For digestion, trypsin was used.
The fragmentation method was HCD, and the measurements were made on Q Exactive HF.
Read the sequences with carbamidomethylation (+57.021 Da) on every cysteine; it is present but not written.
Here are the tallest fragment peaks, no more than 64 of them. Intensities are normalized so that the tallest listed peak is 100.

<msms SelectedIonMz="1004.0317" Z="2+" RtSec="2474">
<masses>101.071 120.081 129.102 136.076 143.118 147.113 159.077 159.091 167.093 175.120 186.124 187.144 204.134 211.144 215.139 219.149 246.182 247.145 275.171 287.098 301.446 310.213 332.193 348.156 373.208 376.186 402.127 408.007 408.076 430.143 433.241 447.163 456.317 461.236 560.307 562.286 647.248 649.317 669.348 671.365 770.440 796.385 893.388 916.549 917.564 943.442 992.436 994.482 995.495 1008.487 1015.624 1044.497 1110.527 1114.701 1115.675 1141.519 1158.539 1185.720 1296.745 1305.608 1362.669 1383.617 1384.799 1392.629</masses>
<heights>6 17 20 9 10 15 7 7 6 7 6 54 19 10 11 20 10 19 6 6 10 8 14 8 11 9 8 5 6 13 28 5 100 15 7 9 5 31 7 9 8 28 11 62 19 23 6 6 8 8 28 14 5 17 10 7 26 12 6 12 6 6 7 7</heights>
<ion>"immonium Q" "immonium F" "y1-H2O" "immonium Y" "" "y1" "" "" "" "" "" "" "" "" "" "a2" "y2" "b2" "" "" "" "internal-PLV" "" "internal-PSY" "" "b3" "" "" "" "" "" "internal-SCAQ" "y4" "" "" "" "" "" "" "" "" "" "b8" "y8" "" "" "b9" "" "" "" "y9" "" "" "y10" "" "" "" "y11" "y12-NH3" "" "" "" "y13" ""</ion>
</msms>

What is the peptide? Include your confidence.
FVESCAQAVVPSYIPLVK 0.99